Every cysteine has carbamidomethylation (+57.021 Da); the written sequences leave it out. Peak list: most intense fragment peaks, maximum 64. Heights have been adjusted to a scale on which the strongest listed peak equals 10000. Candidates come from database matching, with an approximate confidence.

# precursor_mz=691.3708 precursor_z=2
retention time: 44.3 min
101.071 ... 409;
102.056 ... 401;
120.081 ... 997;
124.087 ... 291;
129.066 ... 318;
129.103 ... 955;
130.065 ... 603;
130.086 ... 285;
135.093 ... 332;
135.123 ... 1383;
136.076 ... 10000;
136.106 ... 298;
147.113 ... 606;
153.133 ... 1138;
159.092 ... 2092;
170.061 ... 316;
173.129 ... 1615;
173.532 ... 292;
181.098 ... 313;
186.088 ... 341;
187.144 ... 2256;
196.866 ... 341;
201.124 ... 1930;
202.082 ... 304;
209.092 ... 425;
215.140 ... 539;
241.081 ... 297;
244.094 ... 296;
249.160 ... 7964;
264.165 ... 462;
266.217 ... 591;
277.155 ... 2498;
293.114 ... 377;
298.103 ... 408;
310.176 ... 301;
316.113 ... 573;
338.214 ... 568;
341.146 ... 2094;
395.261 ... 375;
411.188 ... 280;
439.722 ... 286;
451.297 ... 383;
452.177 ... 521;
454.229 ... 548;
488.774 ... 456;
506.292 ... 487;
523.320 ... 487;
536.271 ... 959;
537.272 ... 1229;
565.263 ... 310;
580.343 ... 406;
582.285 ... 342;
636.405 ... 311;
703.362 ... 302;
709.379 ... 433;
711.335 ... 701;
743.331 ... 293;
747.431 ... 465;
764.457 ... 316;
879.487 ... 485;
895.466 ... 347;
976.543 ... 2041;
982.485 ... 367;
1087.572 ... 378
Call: LYEPDQLQELK[+6.0201] [99%]
Molecular formula: C56[13C]6H98N14O21; Error: +2.8 ppm; Matched intensity: 59%; Cleavages seen: 9 of 10; Precursor neutral mass: 1380.727 Da; Stretches of unproven order: L1-Y2
Explained peaks:
m/z 101.071: imm(Q)
m/z 102.056: imm(E)
m/z 135.123: y1-H2O
m/z 136.076: imm(Y)
m/z 136.106: y1-NH3
m/z 153.133: y1
m/z 244.094: internal DQ
m/z 249.160: a2
m/z 266.217: y2
m/z 277.155: b2
m/z 293.114: internal YE
m/z 341.146: internal PDQ
m/z 395.261: y3
m/z 454.229: internal PDQL
m/z 488.774: y8++
m/z 506.292: y4-NH3
m/z 523.320: y4
m/z 582.285: internal PDQLQ
m/z 636.405: y5
m/z 711.335: internal PDQLQE
m/z 747.431: y6-NH3
m/z 764.457: y6
m/z 879.487: y7
m/z 976.543: y8
m/z 1087.572: y9-H2O

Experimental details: The sample derives from Mus musculus. The sample: treatment: germ-free. Enzymatic digestion was performed using trypsin. Peptides were fragmented with HCD.